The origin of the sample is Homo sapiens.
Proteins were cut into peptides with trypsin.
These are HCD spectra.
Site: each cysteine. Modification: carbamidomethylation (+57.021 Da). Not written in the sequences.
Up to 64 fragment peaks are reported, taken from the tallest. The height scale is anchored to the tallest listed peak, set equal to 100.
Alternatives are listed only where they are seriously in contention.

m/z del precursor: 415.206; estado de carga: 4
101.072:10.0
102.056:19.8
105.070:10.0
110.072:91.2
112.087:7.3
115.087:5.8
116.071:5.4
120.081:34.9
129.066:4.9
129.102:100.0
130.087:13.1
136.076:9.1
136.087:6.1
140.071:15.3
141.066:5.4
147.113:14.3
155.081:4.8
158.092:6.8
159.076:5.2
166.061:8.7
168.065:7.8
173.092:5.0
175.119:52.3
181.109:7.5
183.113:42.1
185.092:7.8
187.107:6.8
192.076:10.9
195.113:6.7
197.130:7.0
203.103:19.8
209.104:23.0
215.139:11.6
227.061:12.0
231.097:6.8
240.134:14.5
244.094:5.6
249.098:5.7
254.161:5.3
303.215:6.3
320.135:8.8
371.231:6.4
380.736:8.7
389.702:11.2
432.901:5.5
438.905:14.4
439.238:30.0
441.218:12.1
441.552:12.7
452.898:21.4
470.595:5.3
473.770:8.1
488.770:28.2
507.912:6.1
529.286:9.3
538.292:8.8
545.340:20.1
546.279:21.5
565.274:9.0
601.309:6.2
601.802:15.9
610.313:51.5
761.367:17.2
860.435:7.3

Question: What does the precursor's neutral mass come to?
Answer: 1656.795 Da; that is (m/z − 1.00728) times 4.

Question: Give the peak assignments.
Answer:
imm(H) 110.072
y1 175.119
y10^2+ 610.313
imm(F) 120.081
y7^2+ 439.238
y8^2+ 488.770
internal-AH 209.104
y9^2+ 546.279
y11^3+ 452.898
a2 203.103
imm(E) 102.056
y6-NH3 761.367
y10-NH3^2+ 601.802
y6^2+ 389.702
imm(Q) 101.072
y4 565.274
internal-AH-CO 181.109
imm(R-NH3) 112.087
y7-NH3 860.435
y1-NH3 158.092
b2 231.097
y10-H2O^2+ 601.309
internal-QD 244.094

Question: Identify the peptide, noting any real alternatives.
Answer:
- TEAHQDVVGRFNER: 0.99

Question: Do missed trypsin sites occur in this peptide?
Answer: 1; cleavage was missed after R10.

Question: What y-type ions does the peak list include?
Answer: y1, y4, y6, y7, y8, y9, y10 and y11.

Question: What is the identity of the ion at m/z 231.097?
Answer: m/z 231.097, ion b2, the first 2 residues (TE), charge 1+.

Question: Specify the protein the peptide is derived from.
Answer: RNA cytidine acetyltransferase (NAT10, Q9H0A0), residues 173 to 186.